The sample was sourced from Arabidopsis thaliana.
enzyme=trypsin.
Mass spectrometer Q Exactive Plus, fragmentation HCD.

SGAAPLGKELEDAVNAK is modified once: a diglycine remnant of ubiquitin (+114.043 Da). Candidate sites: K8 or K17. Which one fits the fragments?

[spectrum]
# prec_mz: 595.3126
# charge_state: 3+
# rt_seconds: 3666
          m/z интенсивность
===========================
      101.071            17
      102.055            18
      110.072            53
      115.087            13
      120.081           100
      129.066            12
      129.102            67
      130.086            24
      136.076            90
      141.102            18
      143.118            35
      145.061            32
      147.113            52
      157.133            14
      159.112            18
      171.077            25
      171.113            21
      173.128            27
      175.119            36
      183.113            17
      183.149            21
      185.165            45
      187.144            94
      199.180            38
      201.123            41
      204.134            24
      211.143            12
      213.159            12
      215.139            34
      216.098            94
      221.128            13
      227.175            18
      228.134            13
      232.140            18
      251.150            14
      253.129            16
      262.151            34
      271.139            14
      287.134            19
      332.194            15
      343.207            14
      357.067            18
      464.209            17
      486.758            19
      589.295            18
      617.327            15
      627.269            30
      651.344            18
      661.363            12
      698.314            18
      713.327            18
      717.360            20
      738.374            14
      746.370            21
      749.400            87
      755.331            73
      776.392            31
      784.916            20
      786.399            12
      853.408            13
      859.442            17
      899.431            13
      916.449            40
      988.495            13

When tested against y1+ at 147.113, y6+ at 617.327 and y7+ at 746.370, the placement at K8 holds and the placement at K17 does not. Result: site K8, SGAAPLGK(gg)ELEDAVNAK.

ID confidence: 0.99
Peak annotations: 102.055 (E immonium), 129.102 (y1-H2O+), 130.086 (y1-NH3+), 145.061 (b2+), 147.113 (y1+), 201.123 (y2-NH3+), 216.098 (b3+), 287.134 (b4+), 332.194 (y3+), 617.327 (y6+), 746.370 (y7+), 749.400 (y13++), 784.916 (y14++), 988.495 (y9+)
Probable second peptide in the scan: HYLSLTSGGLGAYSDSR, 3+, precursor 595.29. Ions: 175.119 (y1+), 262.151 (y2+), 464.209 (y4+), 627.269 (y5+), 698.314 (y6+), 755.331 (y7+), 916.449 (b9+)